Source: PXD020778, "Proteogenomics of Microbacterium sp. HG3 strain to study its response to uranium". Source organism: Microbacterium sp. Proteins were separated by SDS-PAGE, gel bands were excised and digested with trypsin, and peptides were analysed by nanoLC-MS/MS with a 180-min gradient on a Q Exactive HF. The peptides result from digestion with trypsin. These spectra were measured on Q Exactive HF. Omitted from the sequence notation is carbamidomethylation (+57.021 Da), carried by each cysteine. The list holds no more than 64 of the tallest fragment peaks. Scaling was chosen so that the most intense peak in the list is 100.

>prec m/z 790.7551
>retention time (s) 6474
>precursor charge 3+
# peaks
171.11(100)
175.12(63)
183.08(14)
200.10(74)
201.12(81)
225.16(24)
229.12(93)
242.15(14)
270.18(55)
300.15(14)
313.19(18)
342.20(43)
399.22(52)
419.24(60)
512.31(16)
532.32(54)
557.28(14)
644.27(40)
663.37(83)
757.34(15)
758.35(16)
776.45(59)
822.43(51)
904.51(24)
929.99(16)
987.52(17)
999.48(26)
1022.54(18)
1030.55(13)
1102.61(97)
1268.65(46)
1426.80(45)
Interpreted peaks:
* 171.11 = b2
* 175.12 = y1
* 201.12 = internal-VE-CO
* 229.12 = internal-VE
* 242.15 = internal-QL
* 270.18 = b3
* 342.20 = internal-IVE
* 399.22 = b4
* 419.24 = y3
* 512.31 = b5
* 532.32 = y4
* 663.37 = y5
* 776.45 = y6
* 904.51 = y7
* 929.99 = y16²⁺
* 1102.61 = y9
* 1268.65 = b12
Shortlist: {"GIVELIAERGDDPTQLMLPFR": "very high, 99%"}
Mods: none
Monoisotopic mass: 2369.2413 Da
Share of listed intensity explained: 71%
Bonds covered: 11 of 20
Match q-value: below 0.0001
Stretches of unproven order: G1-I2, I6-D12, P13-T14, P19-F20